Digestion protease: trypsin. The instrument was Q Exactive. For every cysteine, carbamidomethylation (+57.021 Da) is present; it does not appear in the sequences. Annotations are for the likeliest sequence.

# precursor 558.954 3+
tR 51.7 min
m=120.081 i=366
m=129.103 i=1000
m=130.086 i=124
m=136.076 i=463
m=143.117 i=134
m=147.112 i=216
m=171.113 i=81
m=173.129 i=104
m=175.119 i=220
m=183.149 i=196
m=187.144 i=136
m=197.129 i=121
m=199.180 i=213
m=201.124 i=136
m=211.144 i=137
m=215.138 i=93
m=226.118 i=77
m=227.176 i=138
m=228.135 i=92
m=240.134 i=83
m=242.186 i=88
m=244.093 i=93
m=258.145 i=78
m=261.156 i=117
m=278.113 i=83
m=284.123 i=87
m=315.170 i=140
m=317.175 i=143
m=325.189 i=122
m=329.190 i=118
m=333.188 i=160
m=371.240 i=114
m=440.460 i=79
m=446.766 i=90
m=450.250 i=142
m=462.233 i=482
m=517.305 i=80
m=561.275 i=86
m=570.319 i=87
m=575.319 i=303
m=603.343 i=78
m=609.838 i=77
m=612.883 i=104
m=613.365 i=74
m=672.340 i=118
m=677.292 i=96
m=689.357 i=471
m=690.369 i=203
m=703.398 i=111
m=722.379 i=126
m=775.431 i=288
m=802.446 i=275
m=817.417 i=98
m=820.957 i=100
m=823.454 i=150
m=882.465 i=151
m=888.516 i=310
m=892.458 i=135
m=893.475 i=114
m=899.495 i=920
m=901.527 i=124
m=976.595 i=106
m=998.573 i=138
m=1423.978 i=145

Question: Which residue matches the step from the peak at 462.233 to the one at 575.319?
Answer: Subtraction gives 113.086, which matches the residue mass of leucine or isoleucine (L/I) (113.084).

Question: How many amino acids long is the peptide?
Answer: It contains 15 residues.

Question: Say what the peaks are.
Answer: 175.119 (y1 +R), 333.188 (y3 +AS), 462.233 (y4 +E), 575.319 (y5 +I), 689.357 (y6 +N), 802.446 (y7 +L), 899.495 (y8 +P), 450.250 (y8^2+), 998.573 (y9 +V), 677.292 (b6), 672.340 (y6-17), 882.465 (y8-17), 129.103 (a2), 258.145 (a3), 183.149 (PL-28 internal), 197.129 (VP internal), 211.144 (PL internal), 228.135 (LN internal), 244.093 (EN internal), 278.113 (NY internal), 325.189 (PLN internal), 136.076 (Y immonium)

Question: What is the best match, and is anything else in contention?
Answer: GVENYNVPLNIEASR
Reliability: confident

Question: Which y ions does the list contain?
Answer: y1, y3, y4, y5, y6, y7, y8 and y9.

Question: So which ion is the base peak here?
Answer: That's a2 at m/z 129.103, in other words the first 2 residues (GV), charge 1+, minus CO.

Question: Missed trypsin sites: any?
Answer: Zero.

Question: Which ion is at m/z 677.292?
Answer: m/z 677.292, ion b6, the first 6 residues (GVENYN), charge 1+.